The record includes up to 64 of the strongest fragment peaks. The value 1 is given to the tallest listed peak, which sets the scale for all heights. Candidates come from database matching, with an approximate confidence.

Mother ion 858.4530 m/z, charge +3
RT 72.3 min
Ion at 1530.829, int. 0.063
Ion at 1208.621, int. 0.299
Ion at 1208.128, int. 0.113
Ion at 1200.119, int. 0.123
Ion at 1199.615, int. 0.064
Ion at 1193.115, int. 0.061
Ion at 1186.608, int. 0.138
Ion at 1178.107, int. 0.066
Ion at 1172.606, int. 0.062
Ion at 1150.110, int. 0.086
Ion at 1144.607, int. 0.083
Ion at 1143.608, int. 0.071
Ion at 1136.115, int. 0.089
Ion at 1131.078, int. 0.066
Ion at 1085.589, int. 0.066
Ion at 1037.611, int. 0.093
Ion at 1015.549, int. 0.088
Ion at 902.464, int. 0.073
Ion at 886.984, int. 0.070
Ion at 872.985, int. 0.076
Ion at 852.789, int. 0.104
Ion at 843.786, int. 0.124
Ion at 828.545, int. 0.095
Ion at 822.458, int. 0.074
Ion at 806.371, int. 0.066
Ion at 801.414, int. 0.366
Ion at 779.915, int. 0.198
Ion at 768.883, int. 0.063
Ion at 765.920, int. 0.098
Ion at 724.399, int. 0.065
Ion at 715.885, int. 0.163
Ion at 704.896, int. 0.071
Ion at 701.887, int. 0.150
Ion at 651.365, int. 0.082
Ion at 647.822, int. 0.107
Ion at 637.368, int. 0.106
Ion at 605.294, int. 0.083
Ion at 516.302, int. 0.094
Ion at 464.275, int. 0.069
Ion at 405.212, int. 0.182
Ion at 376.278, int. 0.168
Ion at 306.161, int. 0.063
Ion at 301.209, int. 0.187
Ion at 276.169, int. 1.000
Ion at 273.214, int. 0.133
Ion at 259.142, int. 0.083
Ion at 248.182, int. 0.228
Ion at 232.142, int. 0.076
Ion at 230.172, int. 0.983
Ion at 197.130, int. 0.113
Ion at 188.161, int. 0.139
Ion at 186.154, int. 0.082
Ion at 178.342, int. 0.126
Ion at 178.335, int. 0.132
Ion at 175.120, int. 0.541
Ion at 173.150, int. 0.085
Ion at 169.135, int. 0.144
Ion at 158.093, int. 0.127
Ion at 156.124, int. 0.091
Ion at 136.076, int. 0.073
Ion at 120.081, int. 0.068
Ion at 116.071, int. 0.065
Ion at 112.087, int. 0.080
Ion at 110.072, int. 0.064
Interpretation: [TMT6plex]-AYK[TMT6plex]SELEEQLTPVAEETR with a sodium ion in place of a proton (+21.982 Da) (unlocalised) (0.90)
Precursor neutral mass: 2572.337 Da
Identified fragments:
112.087 imm. R-NH3
136.076 imm. Y
158.093 y1-NH3
169.135 internal PV-CO
175.120 y1
197.130 internal PV
230.172 tag ion
259.142 y2-NH3
273.214 a1
276.169 y2
301.209 b1
405.212 y3
464.275 b2
605.294 y5
647.822 y11^2
715.885 b8^2
768.883 y13^2
779.915 b9^2
801.414 y7
852.789 p-NH3^3
886.984 b11^2
902.464 y8
1015.549 y9
1037.611 b5
1143.608 y10
1144.607 y10 M+1

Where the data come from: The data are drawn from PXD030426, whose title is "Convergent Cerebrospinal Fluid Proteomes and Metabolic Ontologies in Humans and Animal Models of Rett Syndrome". Species in the dataset: Homo sapiens and Rattus norvegicus. The digestion used trypsin. Instrument: Orbitrap Fusion Lumos; fragmentation: HCD.